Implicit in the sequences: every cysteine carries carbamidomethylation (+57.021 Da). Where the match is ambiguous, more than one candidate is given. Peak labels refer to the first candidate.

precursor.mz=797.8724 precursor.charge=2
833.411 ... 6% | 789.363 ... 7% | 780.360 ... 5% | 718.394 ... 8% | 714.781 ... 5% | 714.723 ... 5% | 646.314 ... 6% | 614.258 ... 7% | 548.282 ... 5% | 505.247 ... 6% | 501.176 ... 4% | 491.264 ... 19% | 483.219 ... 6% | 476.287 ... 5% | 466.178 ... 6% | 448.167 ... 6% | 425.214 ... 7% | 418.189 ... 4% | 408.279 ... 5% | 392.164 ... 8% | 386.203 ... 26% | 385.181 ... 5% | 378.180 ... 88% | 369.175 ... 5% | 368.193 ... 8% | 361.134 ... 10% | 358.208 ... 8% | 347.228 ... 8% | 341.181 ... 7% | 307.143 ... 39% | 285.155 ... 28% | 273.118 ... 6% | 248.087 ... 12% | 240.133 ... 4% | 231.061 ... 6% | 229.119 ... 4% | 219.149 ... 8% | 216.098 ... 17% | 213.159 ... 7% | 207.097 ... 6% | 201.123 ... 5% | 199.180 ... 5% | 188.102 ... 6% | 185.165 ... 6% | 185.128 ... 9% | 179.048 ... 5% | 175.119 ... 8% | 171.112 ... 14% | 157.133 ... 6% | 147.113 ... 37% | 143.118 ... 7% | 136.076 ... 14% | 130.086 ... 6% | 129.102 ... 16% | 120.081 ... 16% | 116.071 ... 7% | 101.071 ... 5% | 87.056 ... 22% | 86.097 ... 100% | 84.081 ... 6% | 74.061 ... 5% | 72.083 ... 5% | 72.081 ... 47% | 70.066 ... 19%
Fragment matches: {"y1 +K": 147.113, "y2 +C": 307.143, "y3 +A": 378.180, "y4 +I": 491.264, "y6 +NL": 718.394, "y7 +D": 833.411, "b2 +IG": 171.112, "b3 +N": 285.155, "b4 +T": 386.203, "y1-H2O": 129.102, "y1-NH3": 130.086, "b4-H2O": 368.193, "b4-NH3": 369.175, "b5-H2O": 425.214, "b6-NH3": 483.219, "b7-NH3": 614.258, "a2": 143.118, "a4": 358.208, "prec-NH3 2+": 789.363, "internal IA-CO": 157.133, "internal IA": 185.128, "internal NT-CO": 188.102, "internal NT": 216.098, "internal GNT": 273.118, "Imm-T": 74.061, "Imm-K-NH3": 84.081, "Imm-L/I": 86.097, "Imm-N": 87.056}
Top candidate: IGNTGGMMDNLIACK (99%)
Error: -0.7 ppm
Species: Cryptococcus neoformans
Precursor neutral mass: 1593.730 Da

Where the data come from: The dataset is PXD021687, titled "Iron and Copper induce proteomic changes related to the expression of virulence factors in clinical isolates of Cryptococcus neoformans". The biological source of the sample is Cryptococcus neoformans VNI. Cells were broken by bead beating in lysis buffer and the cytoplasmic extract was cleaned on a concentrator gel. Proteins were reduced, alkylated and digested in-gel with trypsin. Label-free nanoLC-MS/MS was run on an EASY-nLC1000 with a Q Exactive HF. Digestion of the proteins employed trypsin. What were the spectra measured on? Q Exactive HF.